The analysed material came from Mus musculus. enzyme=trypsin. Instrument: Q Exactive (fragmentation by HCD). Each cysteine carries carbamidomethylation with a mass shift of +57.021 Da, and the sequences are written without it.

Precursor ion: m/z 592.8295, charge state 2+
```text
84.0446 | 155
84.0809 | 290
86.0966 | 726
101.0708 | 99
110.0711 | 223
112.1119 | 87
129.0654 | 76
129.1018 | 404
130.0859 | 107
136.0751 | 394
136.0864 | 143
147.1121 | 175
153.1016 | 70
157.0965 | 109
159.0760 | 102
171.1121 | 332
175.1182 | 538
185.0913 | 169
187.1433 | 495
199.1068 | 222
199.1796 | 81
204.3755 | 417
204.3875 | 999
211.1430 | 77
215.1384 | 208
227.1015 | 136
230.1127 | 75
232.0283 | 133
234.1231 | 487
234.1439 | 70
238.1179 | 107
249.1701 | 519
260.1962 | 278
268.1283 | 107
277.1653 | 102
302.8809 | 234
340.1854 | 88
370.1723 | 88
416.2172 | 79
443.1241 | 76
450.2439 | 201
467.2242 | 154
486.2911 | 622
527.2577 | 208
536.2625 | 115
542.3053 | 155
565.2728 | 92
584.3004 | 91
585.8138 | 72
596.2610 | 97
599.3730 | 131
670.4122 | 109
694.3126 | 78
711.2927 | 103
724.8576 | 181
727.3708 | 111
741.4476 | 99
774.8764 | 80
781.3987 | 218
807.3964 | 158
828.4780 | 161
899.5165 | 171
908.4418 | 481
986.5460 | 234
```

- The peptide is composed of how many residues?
  Number of residues: 12.

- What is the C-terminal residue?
  Lysine, written K.

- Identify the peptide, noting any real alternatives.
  {"TPSASAALPELK": 0.99}

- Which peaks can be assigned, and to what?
  immonium L/I at 86.0966, y4 at 486.2911, y1-18 at 129.1018, a2 at 171.1121, immonium K-17 at 84.0809, y2 at 260.1962, y10 at 986.5460, b2 at 199.1068, y1 at 147.1121, y9 at 899.5165, y8 at 828.4780, immonium E-18 at 84.0446, y11^2 at 542.3053, y5 at 599.3730, y6 at 670.4122, y1-17 at 130.0859, b3-18 at 268.1283, y7 at 741.4476, int. LPE at 340.1854, int. ASA at 230.1127